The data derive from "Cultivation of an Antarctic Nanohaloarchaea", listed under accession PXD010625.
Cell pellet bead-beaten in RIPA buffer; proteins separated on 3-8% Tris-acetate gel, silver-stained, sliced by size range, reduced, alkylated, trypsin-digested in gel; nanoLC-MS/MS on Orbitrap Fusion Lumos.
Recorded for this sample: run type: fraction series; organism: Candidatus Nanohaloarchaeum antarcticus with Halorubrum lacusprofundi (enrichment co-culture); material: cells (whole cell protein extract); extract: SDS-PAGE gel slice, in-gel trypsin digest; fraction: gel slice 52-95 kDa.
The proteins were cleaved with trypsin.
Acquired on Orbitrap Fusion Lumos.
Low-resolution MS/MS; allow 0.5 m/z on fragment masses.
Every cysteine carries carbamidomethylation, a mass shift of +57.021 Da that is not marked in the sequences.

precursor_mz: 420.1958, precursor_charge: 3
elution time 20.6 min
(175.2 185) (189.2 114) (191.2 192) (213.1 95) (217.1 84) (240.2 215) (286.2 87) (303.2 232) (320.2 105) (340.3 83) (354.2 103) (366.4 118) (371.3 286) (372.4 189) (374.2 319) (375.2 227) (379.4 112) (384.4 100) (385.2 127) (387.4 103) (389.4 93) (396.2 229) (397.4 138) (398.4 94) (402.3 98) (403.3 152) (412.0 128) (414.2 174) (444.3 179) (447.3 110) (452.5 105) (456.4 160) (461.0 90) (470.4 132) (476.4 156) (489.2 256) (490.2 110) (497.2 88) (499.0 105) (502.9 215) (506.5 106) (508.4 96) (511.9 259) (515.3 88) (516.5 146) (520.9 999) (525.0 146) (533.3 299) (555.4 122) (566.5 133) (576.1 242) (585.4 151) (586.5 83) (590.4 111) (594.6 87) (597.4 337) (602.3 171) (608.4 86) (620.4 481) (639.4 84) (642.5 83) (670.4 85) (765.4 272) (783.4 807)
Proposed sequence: SMEKYSGTAER
Match confidence: firm, 99%
Calculated mass: 1257.5660 Da; Explained intensity: 34%; Cleavages seen: 6 of 10; Observed mass: 1257.566 Da; Order taken from the database: S1-M2, K4-Y5, G7-T8, A9-E10
Annotation:
175.2 → y1 +R
375.2 → y3 +AE
533.3 → y5 +GT
620.4 → y6 +S
456.4 → y8(2+) +KY
520.9 → y9(2+) +E
639.4 → b5
286.2 → y2-H2O
320.2 → a3 or b5(2+)
476.4 → y4 or b4
765.4 → b7-H2O or y7-H2O
783.4 → y7 or b7